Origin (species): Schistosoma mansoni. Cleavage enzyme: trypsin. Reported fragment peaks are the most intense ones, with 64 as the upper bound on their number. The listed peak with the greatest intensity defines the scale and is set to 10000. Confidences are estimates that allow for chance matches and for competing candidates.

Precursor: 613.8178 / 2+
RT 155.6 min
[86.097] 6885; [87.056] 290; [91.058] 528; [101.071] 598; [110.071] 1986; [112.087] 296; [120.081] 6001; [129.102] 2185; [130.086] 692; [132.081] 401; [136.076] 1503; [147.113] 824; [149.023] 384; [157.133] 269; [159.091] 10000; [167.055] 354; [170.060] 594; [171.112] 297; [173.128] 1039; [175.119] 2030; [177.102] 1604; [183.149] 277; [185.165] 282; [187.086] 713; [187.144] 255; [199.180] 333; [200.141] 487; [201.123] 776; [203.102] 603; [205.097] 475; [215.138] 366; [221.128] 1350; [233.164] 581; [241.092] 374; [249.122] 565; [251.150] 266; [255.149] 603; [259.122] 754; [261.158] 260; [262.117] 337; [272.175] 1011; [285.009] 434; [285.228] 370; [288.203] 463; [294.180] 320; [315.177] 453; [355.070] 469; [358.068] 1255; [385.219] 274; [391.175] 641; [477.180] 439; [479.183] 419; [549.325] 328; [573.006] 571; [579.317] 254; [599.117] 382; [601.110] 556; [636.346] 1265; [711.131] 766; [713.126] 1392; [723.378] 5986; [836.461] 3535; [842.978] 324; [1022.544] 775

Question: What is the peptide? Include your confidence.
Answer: GFWLSSFNLR
Assignment confidence: confident

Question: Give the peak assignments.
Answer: 175.119 y1, 288.203 y2, 636.346 y5, 723.378 y6, 836.461 y7, 1022.544 y8, 205.097 b2, 391.175 b3, 385.219 y3-NH3, 187.086 b2-H2O, 177.102 a2, 173.128 internal LS-CO, 201.123 internal LS, 262.117 internal FN, 86.097 L/I immonium, 87.056 N immonium, 112.087 R-NH3 immonium, 120.081 F immonium, 159.091 W immonium